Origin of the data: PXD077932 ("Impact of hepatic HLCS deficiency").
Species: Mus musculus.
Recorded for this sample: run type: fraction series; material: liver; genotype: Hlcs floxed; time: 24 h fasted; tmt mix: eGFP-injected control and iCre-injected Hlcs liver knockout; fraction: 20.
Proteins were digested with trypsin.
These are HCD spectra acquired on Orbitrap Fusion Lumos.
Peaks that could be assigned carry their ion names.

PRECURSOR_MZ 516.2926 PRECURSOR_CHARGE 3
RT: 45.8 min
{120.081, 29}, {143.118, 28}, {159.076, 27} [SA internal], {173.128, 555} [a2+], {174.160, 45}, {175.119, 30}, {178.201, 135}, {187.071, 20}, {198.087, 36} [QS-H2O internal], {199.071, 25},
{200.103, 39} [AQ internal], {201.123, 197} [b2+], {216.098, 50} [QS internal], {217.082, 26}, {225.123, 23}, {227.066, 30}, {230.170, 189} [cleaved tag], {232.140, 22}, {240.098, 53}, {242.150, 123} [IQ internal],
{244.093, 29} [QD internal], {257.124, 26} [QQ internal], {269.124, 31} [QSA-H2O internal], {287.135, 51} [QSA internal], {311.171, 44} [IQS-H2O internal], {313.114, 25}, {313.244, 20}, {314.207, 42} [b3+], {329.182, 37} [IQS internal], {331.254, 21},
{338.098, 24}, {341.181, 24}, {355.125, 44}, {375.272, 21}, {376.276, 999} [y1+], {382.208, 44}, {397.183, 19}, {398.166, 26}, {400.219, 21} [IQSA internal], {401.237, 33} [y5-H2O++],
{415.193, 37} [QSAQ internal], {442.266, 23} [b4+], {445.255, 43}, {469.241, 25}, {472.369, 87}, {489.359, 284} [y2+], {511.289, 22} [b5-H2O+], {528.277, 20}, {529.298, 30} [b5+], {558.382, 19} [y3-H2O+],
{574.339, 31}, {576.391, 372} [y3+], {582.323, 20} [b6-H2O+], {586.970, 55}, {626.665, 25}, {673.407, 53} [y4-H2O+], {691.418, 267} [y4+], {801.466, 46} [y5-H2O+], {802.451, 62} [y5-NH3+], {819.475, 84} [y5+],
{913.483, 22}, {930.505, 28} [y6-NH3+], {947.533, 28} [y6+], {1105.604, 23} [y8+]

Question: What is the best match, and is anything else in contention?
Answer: SIIQSAQQDSIK(+229.16) 99%

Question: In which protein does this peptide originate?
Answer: Stalled ribosome sensor GCN1 (Gcn1, E9PVA8), residues 777 to 788.

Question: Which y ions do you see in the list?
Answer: y1, y2, y3, y4, y5, y6 and y8.

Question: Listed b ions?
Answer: b2, b3, b4 and b5.